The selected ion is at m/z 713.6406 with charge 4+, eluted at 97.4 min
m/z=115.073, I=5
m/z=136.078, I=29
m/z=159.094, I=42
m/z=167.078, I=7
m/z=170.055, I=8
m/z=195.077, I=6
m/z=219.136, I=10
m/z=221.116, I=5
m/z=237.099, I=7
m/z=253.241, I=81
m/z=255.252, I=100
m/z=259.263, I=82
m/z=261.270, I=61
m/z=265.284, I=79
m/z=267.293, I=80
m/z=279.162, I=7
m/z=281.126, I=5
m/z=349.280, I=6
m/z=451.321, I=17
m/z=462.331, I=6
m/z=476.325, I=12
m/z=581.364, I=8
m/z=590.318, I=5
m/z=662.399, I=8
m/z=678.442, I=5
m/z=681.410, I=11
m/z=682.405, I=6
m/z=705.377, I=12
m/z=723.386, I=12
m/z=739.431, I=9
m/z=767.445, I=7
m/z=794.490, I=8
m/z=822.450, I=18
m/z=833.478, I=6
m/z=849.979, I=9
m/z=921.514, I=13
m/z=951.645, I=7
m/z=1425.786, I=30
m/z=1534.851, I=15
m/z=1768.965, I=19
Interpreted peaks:
451.321,y1
681.410,y3
794.490,y4
951.645,b3
476.325,b3(2+)
739.431,b8(2+)
1534.851,b9
1768.965,b11
136.078,immonium Y
Top hit: [TMTpro]-TIK[TMTpro]PQEDGGYAC[Carbamidomethyl]EITEK[TMTpro]
Probability: 0.90
PTMs: a TMTpro tag on the N-terminus, a TMTpro tag on K3, carbamidomethylation on C12 and a TMTpro tag on K17; Molecular formula: C106[13C]21H206N24[15N]6O40S; Precursor mass error: +2.7 ppm; Bonds covered: 7 of 16; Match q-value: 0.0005; Measured neutral mass: 2850.533 Da; Stretches of unproven order: T1-K3, P4-G8, Y10-A11, C12-E13, T15-E16

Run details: Organism(s): Cricetulus griseus. Experimental condition: run type: fraction series; strain: CHO-K1 GS; material: cells; extract: tryptic peptides, high pH reversed-phase fraction; fraction: fraction 2. Enzyme: trypsin. These spectra were measured on timsTOF Pro.